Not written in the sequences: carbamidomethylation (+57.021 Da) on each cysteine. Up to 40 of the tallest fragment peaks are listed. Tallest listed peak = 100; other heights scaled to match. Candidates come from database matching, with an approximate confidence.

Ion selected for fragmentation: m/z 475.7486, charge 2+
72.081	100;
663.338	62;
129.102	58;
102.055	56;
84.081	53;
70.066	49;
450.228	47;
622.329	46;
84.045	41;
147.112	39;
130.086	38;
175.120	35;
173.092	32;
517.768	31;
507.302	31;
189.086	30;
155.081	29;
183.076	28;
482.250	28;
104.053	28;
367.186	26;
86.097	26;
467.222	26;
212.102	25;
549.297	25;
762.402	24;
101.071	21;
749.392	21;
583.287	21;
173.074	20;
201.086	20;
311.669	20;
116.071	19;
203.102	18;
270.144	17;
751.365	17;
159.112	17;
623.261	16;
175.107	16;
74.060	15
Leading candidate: STVNVSTSR
Match confidence: 99%
Modifications: none | Molecular formula: C37H67N13O16 | Theoretical neutral mass: 949.4829 Da | Precursor error: -0.2 ppm | Bond coverage: 5 of 8 | Organism: Macaca mulatta | Precursor neutral mass: 949.483 Da | Order not fixed by the main ion series: S1-T2, S6-S8
Annotated peaks: 72.081: imm(V), 74.060: imm(T), 175.120: y1, 189.086: b2, 270.144: b3-H2O, 450.228: y4, 549.297: y5, 663.338: y6, 762.402: y7

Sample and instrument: Organisms in this study: Macaca mulatta and Rattus norvegicus. The digestion used trypsin. Run on Q Exactive.